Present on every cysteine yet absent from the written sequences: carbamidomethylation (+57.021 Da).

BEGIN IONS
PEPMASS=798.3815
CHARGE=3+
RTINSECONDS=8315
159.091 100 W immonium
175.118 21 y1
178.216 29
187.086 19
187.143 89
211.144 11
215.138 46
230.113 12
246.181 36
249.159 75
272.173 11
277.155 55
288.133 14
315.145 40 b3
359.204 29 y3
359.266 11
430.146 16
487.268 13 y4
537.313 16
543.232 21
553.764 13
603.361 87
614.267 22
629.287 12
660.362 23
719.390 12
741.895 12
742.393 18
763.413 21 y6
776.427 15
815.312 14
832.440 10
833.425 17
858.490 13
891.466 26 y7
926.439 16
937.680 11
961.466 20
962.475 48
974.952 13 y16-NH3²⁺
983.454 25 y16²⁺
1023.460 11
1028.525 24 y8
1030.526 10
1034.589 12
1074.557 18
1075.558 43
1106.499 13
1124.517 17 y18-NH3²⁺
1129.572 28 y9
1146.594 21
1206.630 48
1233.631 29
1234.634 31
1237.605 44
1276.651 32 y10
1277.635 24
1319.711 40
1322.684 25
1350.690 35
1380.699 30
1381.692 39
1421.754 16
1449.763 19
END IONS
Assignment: AGWLDSELNMFTHQYLQPSR - 0.99
PTMs: none | Formula: C107H157N29O32S | Theoretical neutral mass: 2392.1270 Da | Precursor mass error: -1.8 ppm | Cleavages seen: 10 of 19 | Organism: Homo sapiens | Order not shown by the fragments: A1-W3, D5-M10, Y15-L16, P18-S19

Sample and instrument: Species of origin: Homo sapiens. Sample details: material: retinal pigment epithelium, organelle-enriched fraction; clinical group: early AMD (Minnesota Grading System stage 2). Cleaved with trypsin. MS instrument: Orbitrap Fusion Lumos.